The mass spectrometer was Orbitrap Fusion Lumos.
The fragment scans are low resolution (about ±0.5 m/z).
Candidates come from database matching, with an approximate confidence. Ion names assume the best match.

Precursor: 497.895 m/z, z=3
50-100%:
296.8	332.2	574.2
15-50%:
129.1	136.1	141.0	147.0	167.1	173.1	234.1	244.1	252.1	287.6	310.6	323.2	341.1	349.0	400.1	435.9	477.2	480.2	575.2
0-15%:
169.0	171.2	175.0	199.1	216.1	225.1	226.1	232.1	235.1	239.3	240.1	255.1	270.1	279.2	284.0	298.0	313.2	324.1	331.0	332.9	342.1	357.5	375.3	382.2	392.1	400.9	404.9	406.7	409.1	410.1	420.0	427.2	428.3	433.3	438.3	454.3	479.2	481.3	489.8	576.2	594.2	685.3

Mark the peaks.
y1 (147.0) | y2 (234.1) | y3 (349.0) | y4 (477.2) | y5 (574.2) | b2 (169.0) | b3 (270.1) | b4 (341.1) | y1-H2O (129.1) | y2-H2O (216.1) | y6-H2O (685.3) | b3-H2O (252.1) | a2 (141.0) | y5 13C (575.2)

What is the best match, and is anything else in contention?
APTAALS(ph)PEPQDSK
Confidence: 0.99

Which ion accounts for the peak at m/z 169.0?
The identity of the m/z 169.0 peak is b2: the first 2 residues (AP), charge 1+.

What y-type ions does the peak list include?
y1, y2, y3, y4 and y5.

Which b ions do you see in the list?
b2, b3 and b4.

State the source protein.
Scaffold attachment factor B1 (Safb, D3YXK2), residues 360 to 373 (shared; other genes: 1).